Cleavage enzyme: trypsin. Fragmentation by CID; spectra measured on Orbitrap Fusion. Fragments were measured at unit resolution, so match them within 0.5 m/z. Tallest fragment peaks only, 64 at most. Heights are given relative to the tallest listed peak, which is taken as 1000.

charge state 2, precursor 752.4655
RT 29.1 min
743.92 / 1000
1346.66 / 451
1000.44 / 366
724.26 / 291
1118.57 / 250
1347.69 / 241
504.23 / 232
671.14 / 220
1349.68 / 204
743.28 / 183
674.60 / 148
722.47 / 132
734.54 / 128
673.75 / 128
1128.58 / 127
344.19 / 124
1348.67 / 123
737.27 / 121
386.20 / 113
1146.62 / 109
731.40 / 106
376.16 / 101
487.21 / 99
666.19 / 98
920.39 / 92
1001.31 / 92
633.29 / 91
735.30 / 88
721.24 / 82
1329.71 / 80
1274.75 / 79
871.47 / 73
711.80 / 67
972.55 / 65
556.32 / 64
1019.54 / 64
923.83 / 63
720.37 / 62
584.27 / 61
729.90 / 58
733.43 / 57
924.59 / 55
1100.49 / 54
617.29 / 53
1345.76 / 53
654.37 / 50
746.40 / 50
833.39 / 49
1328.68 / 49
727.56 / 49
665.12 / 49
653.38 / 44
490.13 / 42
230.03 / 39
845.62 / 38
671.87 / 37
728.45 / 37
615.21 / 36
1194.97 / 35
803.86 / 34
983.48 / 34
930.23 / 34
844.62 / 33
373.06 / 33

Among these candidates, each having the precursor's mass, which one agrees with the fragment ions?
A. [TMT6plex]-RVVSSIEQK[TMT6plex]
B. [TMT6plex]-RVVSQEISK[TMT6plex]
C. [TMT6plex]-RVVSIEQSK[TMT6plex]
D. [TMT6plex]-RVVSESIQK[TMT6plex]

Option A: [TMT6plex]-RVVSSIEQK[TMT6plex]. Matched fragment ions of the b and y series: 14 for A, 9 for B, 10 for C and 12 for D.

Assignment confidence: 99%
Matched peaks: y1+ = 376.16, b1+ = 386.20, y2-NH3+ = 487.21, y2+ = 504.23, a3+ = 556.32, b3+ = 584.27, y3-H2O+ = 615.21, y3+ = 633.29, b4-H2O+ = 653.38, b4-NH3+ = 654.37, prec-H2O++ = 743.28, y4+ = 746.40, y5+ = 833.39, b6+ = 871.47, y6+ = 920.39, a7+ = 972.55, b7-NH3+ = 983.48, b7+ = 1000.44, b7+ iso1 = 1001.31, y7+ = 1019.54, y8+ = 1118.57, b8+ = 1128.58